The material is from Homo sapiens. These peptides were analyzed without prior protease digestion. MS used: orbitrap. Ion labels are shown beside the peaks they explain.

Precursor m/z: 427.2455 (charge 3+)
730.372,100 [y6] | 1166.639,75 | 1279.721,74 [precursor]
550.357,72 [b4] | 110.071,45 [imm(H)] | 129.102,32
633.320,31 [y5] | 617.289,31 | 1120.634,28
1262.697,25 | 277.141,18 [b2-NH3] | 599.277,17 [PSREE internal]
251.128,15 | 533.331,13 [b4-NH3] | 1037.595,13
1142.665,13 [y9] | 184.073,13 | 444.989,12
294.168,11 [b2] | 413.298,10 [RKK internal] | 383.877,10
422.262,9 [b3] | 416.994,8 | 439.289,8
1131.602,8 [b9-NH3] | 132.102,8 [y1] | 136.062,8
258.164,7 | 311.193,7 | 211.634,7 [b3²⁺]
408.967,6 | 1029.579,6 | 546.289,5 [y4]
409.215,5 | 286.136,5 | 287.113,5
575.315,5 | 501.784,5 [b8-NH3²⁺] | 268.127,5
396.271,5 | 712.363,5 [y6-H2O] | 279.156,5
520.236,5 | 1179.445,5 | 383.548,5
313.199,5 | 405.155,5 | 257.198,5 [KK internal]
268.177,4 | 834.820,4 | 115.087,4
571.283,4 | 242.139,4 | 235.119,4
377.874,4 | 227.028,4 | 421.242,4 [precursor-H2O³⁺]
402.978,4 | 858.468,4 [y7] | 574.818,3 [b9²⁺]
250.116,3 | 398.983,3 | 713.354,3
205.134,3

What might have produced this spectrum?
  HRKKPSREEL (prob. 99%)

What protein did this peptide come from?
Protein O-glucosyltransferase 3 (POGLUT3, Q7Z4H8), residues 498 to 507.

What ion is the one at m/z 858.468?
Peak at m/z 858.468, assigned y7: the last 7 residues (KPSREEL), charge 1+.

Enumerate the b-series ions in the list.
b2, b3, b4 and b9.

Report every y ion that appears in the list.
y1, y4, y5, y6, y7 and y9.